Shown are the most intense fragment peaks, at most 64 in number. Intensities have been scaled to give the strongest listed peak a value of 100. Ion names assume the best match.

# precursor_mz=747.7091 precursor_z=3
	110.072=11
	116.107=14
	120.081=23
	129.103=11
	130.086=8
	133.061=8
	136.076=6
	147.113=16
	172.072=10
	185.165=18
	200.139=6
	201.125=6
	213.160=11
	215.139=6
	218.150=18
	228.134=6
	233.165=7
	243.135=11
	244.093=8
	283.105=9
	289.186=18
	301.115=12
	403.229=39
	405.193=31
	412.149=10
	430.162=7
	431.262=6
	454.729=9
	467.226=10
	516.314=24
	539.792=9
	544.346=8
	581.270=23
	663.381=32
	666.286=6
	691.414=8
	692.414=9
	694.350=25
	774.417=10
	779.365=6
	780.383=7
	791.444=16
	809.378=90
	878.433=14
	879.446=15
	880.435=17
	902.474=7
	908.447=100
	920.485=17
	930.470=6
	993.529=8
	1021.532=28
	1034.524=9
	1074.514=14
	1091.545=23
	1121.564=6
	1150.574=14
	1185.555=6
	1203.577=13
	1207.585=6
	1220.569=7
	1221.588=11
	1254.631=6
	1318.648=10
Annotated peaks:
m/z 908.447: b8
m/z 809.378: b7
m/z 403.229: y4
m/z 663.381: y6
m/z 405.193: b7(2+)
m/z 1021.532: b9
m/z 516.314: y5
m/z 120.081: imm F
m/z 1091.545: y10
m/z 218.150: y2
m/z 289.186: y3
m/z 185.165: int VL-CO
m/z 920.485: y8
m/z 791.444: y7
m/z 147.113: y1
m/z 1150.574: b10
m/z 1074.514: y10-NH3
m/z 301.115: int EGN
m/z 213.160: int VL
m/z 110.072: imm H
m/z 243.135: int IE
m/z 129.103: y1-H2O
m/z 774.417: y7-NH3
m/z 172.072: int GN
m/z 454.729: b8(2+)
m/z 1034.524: y9
m/z 283.105: int EH[Oxidation]
m/z 130.086: y1-NH3
m/z 993.529: a9
m/z 244.093: int NE
m/z 902.474: y8-H2O
m/z 228.134: int NI
m/z 215.139: int IE-CO
m/z 1207.585: b11
m/z 201.125: y2-NH3
m/z 200.139: y2-H2O
Assignment: LGEH[Oxidation]NIEVLEGNEQFINAAK, moderate
Precursor neutral mass: 2240.105 Da

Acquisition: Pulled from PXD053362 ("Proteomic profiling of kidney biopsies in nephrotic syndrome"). Source species: Homo sapiens. Kidney biopsies from children and adults with idiopathic nephrotic syndrome, classified as minimal change disease or focal segmental glomerulosclerosis across three age groups, were laser-microdissected into glomeruli and tubulointerstitium and analysed by label-free proteomics. The aim was to find proteomic patterns related to histological pattern and age. The sample: material: laser-microdissected kidney biopsy tissue (FFPE); clinical group: idiopathic nephrotic syndrome. The proteins were cleaved with trypsin. The instrument was Orbitrap Exploris 480, and the fragmentation method was HCD.